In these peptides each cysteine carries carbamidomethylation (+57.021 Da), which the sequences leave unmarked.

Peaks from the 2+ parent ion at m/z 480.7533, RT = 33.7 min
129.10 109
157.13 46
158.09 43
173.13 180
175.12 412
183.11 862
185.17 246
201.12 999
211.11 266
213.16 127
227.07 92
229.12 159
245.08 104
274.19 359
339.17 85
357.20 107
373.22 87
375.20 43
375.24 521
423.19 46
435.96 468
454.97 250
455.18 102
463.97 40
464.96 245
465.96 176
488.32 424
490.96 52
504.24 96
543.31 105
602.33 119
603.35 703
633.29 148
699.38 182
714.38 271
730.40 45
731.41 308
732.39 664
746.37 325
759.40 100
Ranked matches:
#1 EVQ[+0.9840]DLTVR (confidence 98%)
Chemical formula: C40H69N11O16; Precursor mass error: -0.3 ppm; Backbone bonds with an ion: 6 of 7
Marked peaks: 158.09 (y1-NH3) | 175.12 (y1) | 201.12 (a2) | 211.11 (b2-H2O) | 229.12 (b2) | 245.08 (Q[+0.9840]D internal) | 274.19 (y2) | 375.24 (y3) | 455.18 (b4-H2O) | 488.32 (y4) | 603.35 (y5) | 714.38 (y6-H2O) | 732.39 (y6)

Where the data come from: Origin (species): Homo sapiens. Cleaved with trypsin. The fragments were produced by HCD.